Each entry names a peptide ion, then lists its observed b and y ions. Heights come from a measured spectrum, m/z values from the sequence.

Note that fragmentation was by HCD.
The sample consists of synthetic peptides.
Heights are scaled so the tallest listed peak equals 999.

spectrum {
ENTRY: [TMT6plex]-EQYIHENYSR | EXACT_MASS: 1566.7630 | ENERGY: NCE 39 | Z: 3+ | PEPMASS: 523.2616
| MZ | RelativeIntensity | ion |
| --- | --- | --- |
| 175.119 | 170 | y1 |
| 262.151 | 50 | y2 |
| 359.213 | 190 | b1 |
| 403.183 | 280 | y6^2 |
| 425.214 | 80 | y3 |
| 450.742 | 100 | b5^2 |
| 459.725 | 20 | y7^2 |
| 487.271 | 999 | b2 |
| 515.264 | 60 | b6^2 |
| 539.257 | 380 | y4 |
| 541.257 | 20 | y8^2 |
| 572.285 | 60 | b7^2 |
| 650.335 | 999 | b3 |
| 653.817 | 20 | b8^2 |
| 668.300 | 649 | y5 |
| 763.419 | 440 | b4 |
| 805.359 | 470 | y6 |
| 918.443 | 70 | y7 |
}

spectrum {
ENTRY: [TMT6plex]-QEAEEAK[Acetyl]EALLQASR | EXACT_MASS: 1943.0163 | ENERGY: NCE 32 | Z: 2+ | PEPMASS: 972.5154
| MZ | RelativeIntensity | ion |
| --- | --- | --- |
| 175.119 | 500 | y1 |
| 262.151 | 160 | y2 |
| 333.188 | 250 | y3 |
| 358.229 | 989 | b1 |
| 461.247 | 300 | y4 |
| 487.271 | 999 | b2 |
| 529.272 | 330 | b7^2 |
| 558.308 | 470 | b3 |
| 574.331 | 300 | y5 |
| 593.793 | 430 | b8^2 |
| 629.312 | 220 | b9^2 |
| 685.854 | 30 | b10^2 |
| 758.452 | 589 | y7 |
| 816.394 | 639 | b5 |
| 887.431 | 539 | b6 |
| 1128.637 | 430 | y10 |
| 1186.579 | 370 | b8 |
| 1370.700 | 210 | b10 |
| 1386.722 | 180 | y12 |
| 1457.759 | 360 | y13 |
| 1483.784 | 60 | b11 |
| 1586.802 | 220 | y14 |
| 1611.843 | 30 | b12 |
}

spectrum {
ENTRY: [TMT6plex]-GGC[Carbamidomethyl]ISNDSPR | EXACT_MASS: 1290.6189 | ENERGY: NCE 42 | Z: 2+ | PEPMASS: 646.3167
| MZ | RelativeIntensity | ion |
| --- | --- | --- |
| 175.119 | 470 | y1 |
| 272.172 | 250 | y2 |
| 287.192 | 90 | b1 |
| 344.213 | 80 | b2 |
| 359.204 | 999 | y3 |
| 474.231 | 30 | y4 |
| 504.244 | 410 | b3 |
| 617.328 | 230 | b4 |
| 675.306 | 70 | y6 |
| 704.360 | 140 | b5 |
| 788.390 | 30 | y7 |
| 818.403 | 90 | b6 |
| 933.430 | 450 | b7 |
| 1005.442 | 40 | y9 |
| 1020.462 | 70 | b8 |
}

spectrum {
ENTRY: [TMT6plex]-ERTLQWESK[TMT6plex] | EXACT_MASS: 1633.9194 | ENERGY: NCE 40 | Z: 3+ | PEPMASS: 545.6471
| MZ | RelativeIntensity | ion |
| --- | --- | --- |
| 232.158 | 20 | y2^2 |
| 258.161 | 140 | b2^2 |
| 308.684 | 90 | b3^2 |
| 359.213 | 110 | b1 |
| 365.226 | 60 | b4^2 |
| 376.276 | 310 | y1 |
| 429.256 | 250 | b5^2 |
| 463.308 | 999 | y2 |
| 515.314 | 40 | b2 |
| 522.295 | 100 | b6^2 |
| 586.817 | 240 | b7^2 |
| 592.350 | 689 | y3 |
| 630.333 | 90 | b8^2 |
| 638.864 | 80 | y8^2 |
| 729.446 | 150 | b4 |
| 778.430 | 460 | y4 |
| 857.504 | 200 | b5 |
| 906.488 | 90 | y5 |
| 1019.572 | 60 | y6 |
| 1043.583 | 60 | b6 |
| 1172.626 | 90 | b7 |
| 1259.658 | 30 | b8 |
}

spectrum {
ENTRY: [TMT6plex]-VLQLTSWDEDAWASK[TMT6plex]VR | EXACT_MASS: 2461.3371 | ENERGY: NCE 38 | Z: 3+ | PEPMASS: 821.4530
| MZ | RelativeIntensity | ion |
| --- | --- | --- |
| 175.119 | 260 | y1 |
| 274.187 | 40 | y2 |
| 316.226 | 10 | y3^2 |
| 329.239 | 549 | b1 |
| 359.742 | 30 | y4^2 |
| 395.261 | 40 | y5^2 |
| 442.323 | 340 | b2 |
| 488.301 | 90 | y6^2 |
| 523.819 | 999 | y7^2 |
| 570.381 | 509 | b3 |
| 581.333 | 130 | y8^2 |
| 631.445 | 30 | y3 |
| 645.854 | 350 | y9^2 |
| 683.465 | 290 | b4 |
| 703.367 | 50 | y10^2 |
| 718.477 | 130 | y4 |
| 784.513 | 210 | b5 |
| 789.514 | 190 | y5 |
| 796.407 | 60 | y11^2 |
| 839.923 | 70 | y12^2 |
| 871.545 | 150 | b6 |
| 890.447 | 110 | y13^2 |
| 946.989 | 60 | y14^2 |
| 975.594 | 110 | y6 |
| 1011.018 | 50 | y15^2 |
| 1046.631 | 140 | y7 |
| 1057.624 | 20 | b7 |
| 1067.560 | 130 | y16^2 |
| 1095.086 | 30 | b15^2 |
| 1144.620 | 50 | b16^2 |
| 1161.658 | 50 | y8 |
| 1172.651 | 80 | b8 |
| 1290.700 | 60 | y9 |
| 1301.694 | 20 | b9 |
| 1405.727 | 70 | y10 |
| 1416.721 | 70 | b10 |
| 1487.758 | 20 | b11 |
| 1591.807 | 10 | y11 |
| 1678.839 | 30 | y12 |
}

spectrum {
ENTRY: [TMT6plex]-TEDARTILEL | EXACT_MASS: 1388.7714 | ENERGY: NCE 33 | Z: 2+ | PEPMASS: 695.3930
| MZ | RelativeIntensity | ion |
| --- | --- | --- |
| 132.102 | 10 | y1 |
| 261.145 | 30 | y2 |
| 331.218 | 80 | b1 |
| 374.229 | 20 | y3 |
| 401.716 | 120 | b5^2 |
| 452.240 | 60 | b6^2 |
| 460.260 | 70 | b2 |
| 508.782 | 110 | b7^2 |
| 565.324 | 190 | b8^2 |
| 575.287 | 999 | b3 |
| 629.846 | 649 | b9^2 |
| 646.325 | 30 | b4 |
| 744.461 | 10 | y6 |
| 815.499 | 749 | y7 |
| 930.525 | 50 | y8 |
| 1016.557 | 20 | b7 |
| 1059.568 | 50 | y9 |
| 1129.641 | 10 | b8 |
}